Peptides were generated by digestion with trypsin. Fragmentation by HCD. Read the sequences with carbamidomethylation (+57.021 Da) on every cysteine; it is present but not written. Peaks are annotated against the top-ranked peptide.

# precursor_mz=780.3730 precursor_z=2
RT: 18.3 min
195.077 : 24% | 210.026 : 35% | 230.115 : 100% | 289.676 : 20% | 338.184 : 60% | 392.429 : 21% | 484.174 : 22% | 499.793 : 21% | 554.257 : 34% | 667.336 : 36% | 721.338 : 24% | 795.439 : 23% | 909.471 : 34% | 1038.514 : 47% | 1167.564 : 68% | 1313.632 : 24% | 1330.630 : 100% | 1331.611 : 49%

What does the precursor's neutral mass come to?
It is 1558.731 Da, since (m/z − 1.00728) × 2 gives that value.

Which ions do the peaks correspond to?
338.184	y2
554.257	y4
667.336	y5
795.439	y6
909.471	y7
1038.514	y8
1167.564	y9
1330.630	y10
230.115	b2
721.338	y11-NH3^2+

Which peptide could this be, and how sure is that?
TQYEENKLSEYR (prob. 99%)

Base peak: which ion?
m/z 1330.630 is due to y10, that is, the last 10 residues (YEENKLSEYR), charge 1+.

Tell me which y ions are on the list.
y2, y4, y5, y6, y7, y8, y9 and y10.

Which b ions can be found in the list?
b2.